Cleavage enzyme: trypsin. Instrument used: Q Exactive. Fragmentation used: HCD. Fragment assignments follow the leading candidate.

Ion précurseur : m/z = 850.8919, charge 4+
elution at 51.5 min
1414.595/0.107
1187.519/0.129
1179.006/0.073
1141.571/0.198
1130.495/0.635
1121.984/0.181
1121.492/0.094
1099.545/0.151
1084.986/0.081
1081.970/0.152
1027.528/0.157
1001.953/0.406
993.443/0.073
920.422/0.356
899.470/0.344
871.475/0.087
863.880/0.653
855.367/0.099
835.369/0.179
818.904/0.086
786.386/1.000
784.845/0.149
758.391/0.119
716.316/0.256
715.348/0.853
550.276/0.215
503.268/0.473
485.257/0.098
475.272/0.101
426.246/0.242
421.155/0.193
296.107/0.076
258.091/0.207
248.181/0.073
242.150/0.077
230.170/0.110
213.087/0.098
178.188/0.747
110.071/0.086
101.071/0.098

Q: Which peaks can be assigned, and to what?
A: immonium Q at 101.071, immonium H at 110.071, PD internal at 213.087, intact tag at 230.170, LQ internal at 242.150, PC[+57.0215] internal at 258.091, PC[+57.0215]Y internal at 421.155, y4 at 426.246, a3 at 475.272, b3-H2O at 485.257, b3 at 503.268, y10 2+ at 550.276, b5 at 715.348, y13 2+ at 716.316, a6 at 758.391, y14 2+ at 784.845, b6 at 786.386, y15 2+ at 835.369, y16-NH3 2+ at 855.367, y16 2+ at 863.880, a7 at 871.475, b7 at 899.470, y17 2+ at 920.422, y18-NH3 2+ at 993.443, y18 2+ at 1001.953, b8 at 1027.528, y19 2+ at 1081.970, b18-H2O 2+ at 1084.986, y10 at 1099.545, y20-H2O 2+ at 1121.492, y20-NH3 2+ at 1121.984, y20 2+ at 1130.495, b9 at 1141.571, y21-NH3 2+ at 1179.006, y21 2+ at 1187.519, y13-NH3 at 1414.595

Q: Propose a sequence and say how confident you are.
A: [+229.1629]-EGSPDALQNPC[+57.0215]YIGTHGC[+57.0215]DTNAAC[+57.0215]RPGPR
ID confidence: confident
Could also be: none found

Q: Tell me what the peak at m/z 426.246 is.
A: m/z 426.246 corresponds to y4, i.e. the last 4 residues (PGPR), charge 1+.

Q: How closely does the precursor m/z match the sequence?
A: The theoretical value, m/z 850.8909, yields a relative error of +1.1 ppm.

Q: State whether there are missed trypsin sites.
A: No missed cleavages.

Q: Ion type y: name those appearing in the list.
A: y4, y10, y13, y14, y15, y16, y17, y18, y19, y20 and y21.